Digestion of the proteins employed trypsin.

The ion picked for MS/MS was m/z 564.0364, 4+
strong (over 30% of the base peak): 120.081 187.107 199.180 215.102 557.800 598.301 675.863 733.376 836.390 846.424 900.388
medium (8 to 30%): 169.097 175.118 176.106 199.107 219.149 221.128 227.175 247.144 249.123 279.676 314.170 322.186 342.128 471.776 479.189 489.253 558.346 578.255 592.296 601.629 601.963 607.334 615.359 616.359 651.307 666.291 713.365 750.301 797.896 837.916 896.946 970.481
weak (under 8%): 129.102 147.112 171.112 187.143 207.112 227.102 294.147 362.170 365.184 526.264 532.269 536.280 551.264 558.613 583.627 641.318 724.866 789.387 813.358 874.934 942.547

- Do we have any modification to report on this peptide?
  No, none to report.

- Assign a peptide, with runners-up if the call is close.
  - VDVFTPEDHVGDVIGDLNRR | very strong, 99%

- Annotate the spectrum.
  175.118 y1
558.346 y4
279.676 y4++
942.547 y8
471.776 y8++
557.800 y10++
607.334 y11++
675.863 y12++
733.376 y13++
489.253 y13+++
797.896 y14++
532.269 y14+++
846.424 y15++
896.946 y16++
598.301 y16+++
970.481 y17++
215.102 b2
314.170 b3
713.365 y6-NH3
724.866 y13-NH3++
789.387 y14-NH3++
837.916 y15-NH3++
187.107 a2
171.112 int. IG
199.107 int. TP
219.149 int. VF-CO
221.128 int. FT-CO
227.102 int. PE
247.144 int. VF
249.123 int. FT
342.128 int. PED
362.170 int. DVF
479.189 int. PEDH
578.255 int. PEDHV
120.081 imm. F

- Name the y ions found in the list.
  y1, y4, y8, y10, y11, y12, y13, y14, y15, y16 and y17.

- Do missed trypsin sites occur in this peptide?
  The count is 1, after R19.